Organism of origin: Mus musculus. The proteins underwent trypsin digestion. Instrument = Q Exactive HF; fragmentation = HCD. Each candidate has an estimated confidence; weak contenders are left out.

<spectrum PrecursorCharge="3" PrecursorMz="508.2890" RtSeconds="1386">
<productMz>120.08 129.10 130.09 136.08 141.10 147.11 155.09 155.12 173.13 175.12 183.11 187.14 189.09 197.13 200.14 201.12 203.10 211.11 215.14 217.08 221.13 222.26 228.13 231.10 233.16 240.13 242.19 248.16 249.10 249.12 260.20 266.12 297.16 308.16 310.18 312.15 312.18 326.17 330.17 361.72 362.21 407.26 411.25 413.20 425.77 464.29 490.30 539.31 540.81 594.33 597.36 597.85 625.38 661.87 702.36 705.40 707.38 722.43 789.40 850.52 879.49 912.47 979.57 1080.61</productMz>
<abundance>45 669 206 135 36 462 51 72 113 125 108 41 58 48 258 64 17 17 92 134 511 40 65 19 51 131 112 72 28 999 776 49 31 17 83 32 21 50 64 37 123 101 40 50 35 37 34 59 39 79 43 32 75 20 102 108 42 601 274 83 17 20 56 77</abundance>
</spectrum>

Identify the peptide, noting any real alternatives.
LSEITEKPPRPQK (0.99)

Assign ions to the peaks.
{"129.10": "y1-H2O", "130.09": "y1-NH3", "147.11": "y1", "173.13": "a2", "183.11": "b2-H2O", "201.12": "b2", "312.15": "b3-H2O", "330.17": "b3", "361.72": "y6^2+", "425.77": "y7^2+", "540.81": "y9^2+", "597.36": "y10^2+", "625.38": "y5", "661.87": "y11^2+", "705.40": "y12^2+", "722.43": "y6", "850.52": "y7", "979.57": "y8", "1080.61": "y9"}

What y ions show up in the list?
y1, y5, y6, y7, y8, y9, y10, y11 and y12.